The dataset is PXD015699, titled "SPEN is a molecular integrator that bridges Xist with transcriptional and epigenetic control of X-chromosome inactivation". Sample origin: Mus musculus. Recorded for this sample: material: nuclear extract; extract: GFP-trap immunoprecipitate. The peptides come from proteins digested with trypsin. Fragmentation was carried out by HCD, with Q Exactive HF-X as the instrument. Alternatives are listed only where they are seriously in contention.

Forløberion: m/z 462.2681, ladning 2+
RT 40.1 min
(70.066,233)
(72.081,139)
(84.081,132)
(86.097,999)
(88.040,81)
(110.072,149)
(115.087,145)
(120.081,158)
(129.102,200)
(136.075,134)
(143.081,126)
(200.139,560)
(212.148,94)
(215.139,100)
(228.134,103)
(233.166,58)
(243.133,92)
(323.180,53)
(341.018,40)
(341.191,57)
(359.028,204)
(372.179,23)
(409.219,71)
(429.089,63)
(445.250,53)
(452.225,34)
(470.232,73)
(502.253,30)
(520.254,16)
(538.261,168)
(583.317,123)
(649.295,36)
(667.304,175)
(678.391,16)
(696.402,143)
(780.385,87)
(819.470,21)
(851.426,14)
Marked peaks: [(212.148, "y2"), (341.191, "y3"), (470.232, "y4"), (583.317, "y5"), (696.402, "y6"), (228.134, "b2"), (323.180, "y3-H2O"), (452.225, "y4-H2O"), (678.391, "y6-H2O"), (200.139, "a2"), (215.139, "internal-LE-CO"), (243.133, "internal-LE"), (372.179, "internal-LEE"), (86.097, "Imm-L/I")]
Possible peptides:
* NIILEEGK(+8.01) (0.99)
Formula: C34[13C]6H70N8[15N]2O14; Calculated mass: 922.5215 Da; Precursor error: +0.2 ppm; Matched intensity: 49%; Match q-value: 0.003; Source protein: Cofilin-1 (Cfl1, P18760); Species: Mus musculus; Observed mass: 922.522 Da